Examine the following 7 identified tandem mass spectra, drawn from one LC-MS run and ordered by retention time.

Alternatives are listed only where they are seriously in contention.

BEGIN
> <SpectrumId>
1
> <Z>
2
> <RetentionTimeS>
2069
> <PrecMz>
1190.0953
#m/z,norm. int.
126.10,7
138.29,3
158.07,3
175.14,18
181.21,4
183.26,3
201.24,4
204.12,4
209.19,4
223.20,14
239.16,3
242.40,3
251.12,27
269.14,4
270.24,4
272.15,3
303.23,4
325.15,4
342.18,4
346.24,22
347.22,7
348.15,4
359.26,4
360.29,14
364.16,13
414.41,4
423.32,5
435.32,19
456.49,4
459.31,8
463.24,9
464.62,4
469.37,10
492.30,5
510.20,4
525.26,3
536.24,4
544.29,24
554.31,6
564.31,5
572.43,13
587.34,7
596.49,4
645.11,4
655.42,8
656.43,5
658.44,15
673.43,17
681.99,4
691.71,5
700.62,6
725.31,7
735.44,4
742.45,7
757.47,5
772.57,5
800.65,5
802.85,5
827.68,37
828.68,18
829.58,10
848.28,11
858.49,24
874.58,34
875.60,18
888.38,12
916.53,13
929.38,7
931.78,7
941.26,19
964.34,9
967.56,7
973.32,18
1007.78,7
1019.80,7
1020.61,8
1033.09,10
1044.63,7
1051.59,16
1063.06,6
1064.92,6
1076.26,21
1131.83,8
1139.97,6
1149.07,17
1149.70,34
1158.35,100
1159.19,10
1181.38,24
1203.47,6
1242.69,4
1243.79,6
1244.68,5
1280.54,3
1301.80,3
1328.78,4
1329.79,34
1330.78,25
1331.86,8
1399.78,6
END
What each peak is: 158.07 [y_1-NH3+], 175.14 [y_1+], 223.20 [a_2+], 251.12 [b_2+], 303.23 [y_2+], 342.18 [y_3-H2O+], 346.24 [b_3-H2O+], 360.29 [y_3+], 364.16 [b_3+], 435.32 [b_4+], 459.31 [y_4+], 544.29 [a_5+], 554.31 [b_5-H2O+], 572.43 [b_5+], 587.34 [y_5+], 655.42 [b_6-H2O+], 658.44 [y_6+], 673.43 [b_6+], 742.45 [b_7-H2O+], 757.47 [y_7+], 858.49 [y_8+], 916.53 [b_9+], 1044.63 [y_10+], 1181.38 [prec-H2O++]
Top candidate: HLLAHTSGVAM[Oxidation]NSADTVAQVGQR - confident, 99%
Modifications: oxidation on M11
Molecular formula: C98H163N33O34S

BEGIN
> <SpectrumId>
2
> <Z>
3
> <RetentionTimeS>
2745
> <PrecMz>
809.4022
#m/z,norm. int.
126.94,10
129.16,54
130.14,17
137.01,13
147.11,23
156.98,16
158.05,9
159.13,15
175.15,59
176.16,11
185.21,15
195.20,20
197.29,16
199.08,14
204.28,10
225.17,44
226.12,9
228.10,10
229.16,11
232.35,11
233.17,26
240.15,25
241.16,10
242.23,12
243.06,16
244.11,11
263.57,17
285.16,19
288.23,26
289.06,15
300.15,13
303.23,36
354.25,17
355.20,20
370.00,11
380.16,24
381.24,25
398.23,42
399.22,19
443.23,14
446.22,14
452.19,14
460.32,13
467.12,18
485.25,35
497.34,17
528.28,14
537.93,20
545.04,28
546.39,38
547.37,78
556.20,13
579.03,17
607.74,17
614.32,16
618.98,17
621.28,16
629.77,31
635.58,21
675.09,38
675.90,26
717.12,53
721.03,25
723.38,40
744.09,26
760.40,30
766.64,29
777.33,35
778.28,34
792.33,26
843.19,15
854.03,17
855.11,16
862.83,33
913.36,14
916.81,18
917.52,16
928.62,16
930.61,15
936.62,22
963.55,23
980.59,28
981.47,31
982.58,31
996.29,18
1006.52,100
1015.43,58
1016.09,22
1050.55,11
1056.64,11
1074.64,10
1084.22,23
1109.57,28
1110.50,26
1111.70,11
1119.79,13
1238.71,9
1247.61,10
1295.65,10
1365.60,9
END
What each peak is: 175.15 [y_1+], 233.17 [a_2+], 303.23 [y_2+], 398.23 [b_3+], 485.25 [b_4+], 528.28 [a_5+], 792.33 [y_7+], 862.83 [y_16++], 980.59 [y_9+], 1015.43 [y_19++], 1109.57 [y_10+]
Top candidate: LFHSAFATADQKEGMAAFAEKR - confident, 99%
Modifications: none
Molecular formula: C108H164N30O32S
Species: Mycolicibacterium smegmatis

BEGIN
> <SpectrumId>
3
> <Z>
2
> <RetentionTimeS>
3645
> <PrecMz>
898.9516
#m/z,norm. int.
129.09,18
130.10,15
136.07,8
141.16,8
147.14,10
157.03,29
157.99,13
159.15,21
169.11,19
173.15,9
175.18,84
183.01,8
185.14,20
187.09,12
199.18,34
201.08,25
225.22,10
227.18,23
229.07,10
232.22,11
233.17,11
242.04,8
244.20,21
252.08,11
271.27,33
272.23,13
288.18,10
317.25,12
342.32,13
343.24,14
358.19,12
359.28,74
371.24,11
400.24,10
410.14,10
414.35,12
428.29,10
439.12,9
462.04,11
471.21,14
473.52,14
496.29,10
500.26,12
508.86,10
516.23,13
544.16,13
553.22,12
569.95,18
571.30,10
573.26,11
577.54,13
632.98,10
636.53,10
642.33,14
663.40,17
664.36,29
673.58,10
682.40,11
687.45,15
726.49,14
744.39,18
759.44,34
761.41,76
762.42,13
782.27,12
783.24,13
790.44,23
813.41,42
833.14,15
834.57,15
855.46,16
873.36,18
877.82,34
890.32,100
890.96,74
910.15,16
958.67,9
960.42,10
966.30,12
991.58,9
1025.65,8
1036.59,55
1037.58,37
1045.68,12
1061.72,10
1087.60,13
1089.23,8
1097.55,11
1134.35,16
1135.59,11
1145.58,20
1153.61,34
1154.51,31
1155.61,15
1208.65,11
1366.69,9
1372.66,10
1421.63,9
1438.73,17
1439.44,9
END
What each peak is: 129.09 [a_1+], 136.07 [immonium Y], 175.18 [y_1+], 271.27 [b_2-NH3+ or y_2-NH3+], 288.18 [b_2+ or y_2+], 358.19 [b_3-NH3+], 359.28 [y_3+], 471.21 [b_4-NH3+], 571.30 [b_5-H2O+], 744.39 [b_7-NH3+], 761.41 [b_7+], 762.42 [b_7+ iso1], 890.32 [prec-H2O++], 1036.59 [y_9+], 1208.65 [y_11+], 1438.73 [b_13+]
Top candidate: RMSLTGDYLSAQDALR - confident, 99%
Modifications: none
Molecular formula: C75H125N23O26S

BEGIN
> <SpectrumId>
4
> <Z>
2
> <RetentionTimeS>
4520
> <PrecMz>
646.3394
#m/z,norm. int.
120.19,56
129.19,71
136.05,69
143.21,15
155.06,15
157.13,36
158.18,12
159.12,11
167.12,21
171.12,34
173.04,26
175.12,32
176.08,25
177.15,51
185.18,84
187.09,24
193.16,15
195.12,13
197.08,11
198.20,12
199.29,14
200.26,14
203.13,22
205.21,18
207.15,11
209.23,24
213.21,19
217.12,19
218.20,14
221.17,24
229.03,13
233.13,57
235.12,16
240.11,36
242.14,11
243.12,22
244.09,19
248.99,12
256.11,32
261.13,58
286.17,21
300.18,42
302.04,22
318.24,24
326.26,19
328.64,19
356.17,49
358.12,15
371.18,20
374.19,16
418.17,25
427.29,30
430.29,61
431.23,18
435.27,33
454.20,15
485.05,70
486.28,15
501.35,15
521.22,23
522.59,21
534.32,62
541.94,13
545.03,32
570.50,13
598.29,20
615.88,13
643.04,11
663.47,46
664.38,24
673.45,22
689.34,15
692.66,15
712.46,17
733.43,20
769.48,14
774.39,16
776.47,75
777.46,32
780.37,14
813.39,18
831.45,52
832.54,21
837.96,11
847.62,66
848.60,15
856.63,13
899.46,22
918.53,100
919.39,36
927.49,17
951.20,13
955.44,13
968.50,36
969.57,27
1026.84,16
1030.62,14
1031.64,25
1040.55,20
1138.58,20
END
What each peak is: 136.05 [immonium Y], 157.13 [y_1-H2O+], 175.12 [y_1+], 233.13 [a_2+], 243.12 [b_2-H2O+], 261.13 [b_2+], 356.17 [b_3-H2O+], 374.19 [b_3+], 427.29 [b_4-H2O+], 435.27 [y_3+], 534.32 [y_4+], 663.47 [y_5+], 664.38 [y_5+ iso1], 776.47 [y_6+], 777.46 [y_6+ iso1], 847.62 [y_7+], 848.60 [y_7+ iso1], 918.53 [y_8+], 919.39 [y_8+ iso1], 1031.64 [y_9+]
Top candidate: EMLAAIEVPYR - confident, 99%
Modifications: none
Molecular formula: C58H94N14O17S
Species: Mycolicibacterium smegmatis

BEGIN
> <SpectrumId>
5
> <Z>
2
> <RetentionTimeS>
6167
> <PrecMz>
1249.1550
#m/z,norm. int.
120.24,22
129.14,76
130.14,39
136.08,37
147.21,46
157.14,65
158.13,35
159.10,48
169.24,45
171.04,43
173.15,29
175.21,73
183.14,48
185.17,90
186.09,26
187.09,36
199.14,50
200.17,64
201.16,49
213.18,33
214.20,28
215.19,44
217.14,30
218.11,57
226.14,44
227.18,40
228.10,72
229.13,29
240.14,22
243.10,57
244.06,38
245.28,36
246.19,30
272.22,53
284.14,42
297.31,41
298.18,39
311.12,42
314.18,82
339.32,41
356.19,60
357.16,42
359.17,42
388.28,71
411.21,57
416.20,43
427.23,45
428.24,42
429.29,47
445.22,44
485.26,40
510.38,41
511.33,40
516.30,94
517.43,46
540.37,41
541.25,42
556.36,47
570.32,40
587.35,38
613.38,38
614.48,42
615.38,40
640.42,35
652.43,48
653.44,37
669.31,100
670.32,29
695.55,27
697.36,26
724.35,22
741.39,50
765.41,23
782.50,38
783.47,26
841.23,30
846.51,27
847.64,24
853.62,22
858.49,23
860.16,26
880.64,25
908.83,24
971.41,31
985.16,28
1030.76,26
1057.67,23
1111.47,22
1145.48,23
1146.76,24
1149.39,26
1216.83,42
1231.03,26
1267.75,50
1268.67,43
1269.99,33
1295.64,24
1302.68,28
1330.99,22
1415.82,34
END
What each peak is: 120.24 [immonium F], 157.14 [a_2+ or y_1-H2O+], 159.10 [immonium W], 175.21 [y_1+], 185.17 [b_2+], 272.22 [y_2+], 314.18 [b_3+], 427.23 [b_4+], 516.30 [y_4+], 541.25 [b_5+], 669.31 [b_6+], 670.32 [b_6+ iso1], 765.41 [b_7-NH3+], 782.50 [b_7+], 858.49 [y_13++], 1057.67 [y_8+], 1267.75 [y_10+], 1268.67 [y_10+ iso1]
Top candidate: AIELNQIWDFPIKEFHPFPR - confident, 99%
Modifications: none
Molecular formula: C121H173N29O29
Species: Mycolicibacterium smegmatis

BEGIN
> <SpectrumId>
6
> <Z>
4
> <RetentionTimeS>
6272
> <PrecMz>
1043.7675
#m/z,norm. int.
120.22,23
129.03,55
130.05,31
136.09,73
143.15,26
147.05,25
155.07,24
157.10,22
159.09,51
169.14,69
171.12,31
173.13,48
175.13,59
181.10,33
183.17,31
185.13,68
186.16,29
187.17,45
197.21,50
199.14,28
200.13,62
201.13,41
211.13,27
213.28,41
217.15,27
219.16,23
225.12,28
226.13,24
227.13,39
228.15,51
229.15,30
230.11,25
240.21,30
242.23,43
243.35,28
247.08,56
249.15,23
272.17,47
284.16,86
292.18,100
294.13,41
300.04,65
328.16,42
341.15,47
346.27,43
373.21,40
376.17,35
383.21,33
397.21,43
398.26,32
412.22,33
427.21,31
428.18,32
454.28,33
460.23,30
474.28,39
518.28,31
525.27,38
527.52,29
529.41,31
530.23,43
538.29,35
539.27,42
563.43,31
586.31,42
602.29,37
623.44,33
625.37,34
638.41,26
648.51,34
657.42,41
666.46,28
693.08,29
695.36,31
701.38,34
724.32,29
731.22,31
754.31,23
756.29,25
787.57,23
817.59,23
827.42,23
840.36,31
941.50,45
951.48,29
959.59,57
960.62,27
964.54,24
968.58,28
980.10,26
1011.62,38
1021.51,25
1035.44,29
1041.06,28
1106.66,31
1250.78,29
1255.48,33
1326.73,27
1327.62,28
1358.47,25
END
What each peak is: 120.22 [immonium F], 136.09 [immonium Y], 157.10 [a_2+ or y_1-H2O+], 175.13 [y_1+], 185.13 [b_2+], 228.15 [y_2-H2O+], 272.17 [b_3+], 539.27 [b_6+], 648.51 [y_5+], 840.36 [b_23+++], 951.48 [b_10-NH3+], 964.54 [y_8-NH3+], 968.58 [b_10+], 1021.51 [b_19++ or y_9-NH3+], 1250.78 [b_23-H2O++]
Top candidate: AISPAVDVTNYVMLEFGHPMHAHDSSLITGAFDVRFAR - fairly confident, 90%
Modifications: none
Molecular formula: C187H283N51O54S2
Species: Mycolicibacterium smegmatis

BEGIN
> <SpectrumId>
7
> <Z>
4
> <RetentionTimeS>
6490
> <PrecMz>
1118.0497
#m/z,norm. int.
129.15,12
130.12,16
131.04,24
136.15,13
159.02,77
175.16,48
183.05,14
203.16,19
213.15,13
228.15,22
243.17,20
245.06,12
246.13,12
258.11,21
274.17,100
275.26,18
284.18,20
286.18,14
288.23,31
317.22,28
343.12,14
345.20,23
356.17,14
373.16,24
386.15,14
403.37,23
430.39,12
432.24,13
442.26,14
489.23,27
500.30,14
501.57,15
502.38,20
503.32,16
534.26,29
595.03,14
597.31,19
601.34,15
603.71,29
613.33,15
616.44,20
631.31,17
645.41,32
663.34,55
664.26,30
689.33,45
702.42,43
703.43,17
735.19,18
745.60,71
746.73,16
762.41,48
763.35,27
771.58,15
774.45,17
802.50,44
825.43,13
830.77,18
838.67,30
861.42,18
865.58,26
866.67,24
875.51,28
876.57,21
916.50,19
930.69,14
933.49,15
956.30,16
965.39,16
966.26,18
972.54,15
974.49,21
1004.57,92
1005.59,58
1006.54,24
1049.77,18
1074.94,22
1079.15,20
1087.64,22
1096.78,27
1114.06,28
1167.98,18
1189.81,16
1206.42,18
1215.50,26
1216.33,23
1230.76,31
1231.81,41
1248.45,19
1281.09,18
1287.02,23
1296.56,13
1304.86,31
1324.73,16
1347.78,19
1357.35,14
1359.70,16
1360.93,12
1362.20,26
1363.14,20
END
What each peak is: 131.04 [a_2+], 136.15 [immonium Y], 175.16 [y_1+], 258.11 [b_3+], 288.23 [y_2+], 386.15 [b_4+], 500.30 [b_5+], 613.33 [b_6+], 645.41 [y_5+], 702.42 [y_6+], 703.43 [y_6+ iso1], 745.60 [y_13++], 838.67 [y_14++], 865.58 [y_7+], 1215.50 [y_20++], 1281.09 [y_21++], 1304.86 [b_24++]
Top candidate: SAVQNLDVDALRADIVEVMHTSQDWWPADFGHYGPLFIR - confident, 99%
Modifications: none
Molecular formula: C203H298N54O59S
Species: Mycolicibacterium smegmatis

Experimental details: Sample organism: Mycolicibacterium smegmatis. Conditions of this sample: material: whole cells; medium: Middlebrook 7H9; time: mid-exponential phase (OD600 0.8); genotype: wild type. Digestion: trypsin. Spectra were acquired on Orbitrap Fusion. The fragment scans are low resolution (about ±0.5 m/z).